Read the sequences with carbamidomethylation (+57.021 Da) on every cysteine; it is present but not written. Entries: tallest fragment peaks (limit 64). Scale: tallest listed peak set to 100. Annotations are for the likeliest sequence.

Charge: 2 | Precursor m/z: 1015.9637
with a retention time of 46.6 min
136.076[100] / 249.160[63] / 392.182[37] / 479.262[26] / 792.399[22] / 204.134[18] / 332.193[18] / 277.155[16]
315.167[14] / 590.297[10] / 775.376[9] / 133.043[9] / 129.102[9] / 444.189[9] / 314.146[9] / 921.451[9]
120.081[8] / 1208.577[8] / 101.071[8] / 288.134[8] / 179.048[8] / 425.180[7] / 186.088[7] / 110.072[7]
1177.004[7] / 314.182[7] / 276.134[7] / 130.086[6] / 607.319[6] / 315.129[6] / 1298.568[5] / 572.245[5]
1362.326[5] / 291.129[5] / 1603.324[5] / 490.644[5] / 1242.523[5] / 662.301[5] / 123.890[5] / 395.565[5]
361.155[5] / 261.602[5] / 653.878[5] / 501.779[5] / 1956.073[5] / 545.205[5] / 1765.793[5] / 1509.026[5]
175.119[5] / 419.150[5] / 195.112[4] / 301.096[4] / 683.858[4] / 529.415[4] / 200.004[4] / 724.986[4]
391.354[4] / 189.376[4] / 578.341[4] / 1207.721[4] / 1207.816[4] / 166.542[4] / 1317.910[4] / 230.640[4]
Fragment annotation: 204.134 (y2), 332.193 (y3), 479.262 (y4), 607.319 (y5), 792.399 (y7), 921.451 (y8), 1208.577 (y10), 277.155 (b2), 392.182 (b3), 129.102 (y1-18), 130.086 (y1-17), 314.182 (y3-18), 315.167 (y3-17), 590.297 (y5-17), 775.376 (y7-17), 249.160 (a2), 186.088 (GQ internal), 276.134 (QF internal), 288.134 (TW internal), 314.146 (GQQ internal), 315.129 (EGQ internal), 361.155 (SCL internal), 101.071 (Imm-Q), 120.081 (Imm-F), 133.043 (Imm-C(cam)), 136.076 (Imm-Y)
Match: YIDASCLTWEGQQFQGK
Assignment confidence: 0.99
Elemental formula: C90H131N23O29S | Error: -3.7 ppm | Taxon: Homo sapiens | Precursor neutral mass: 2029.913 Da

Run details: Species: Homo sapiens. The sample: clinical group: histologically normal; time: adult; material: monocytes; extract: basic reversed-phase peptide fractionation; method: basic reversed-phase fractionation, LTQ Orbitrap Velos; fraction: 24. The fragments were produced by HCD.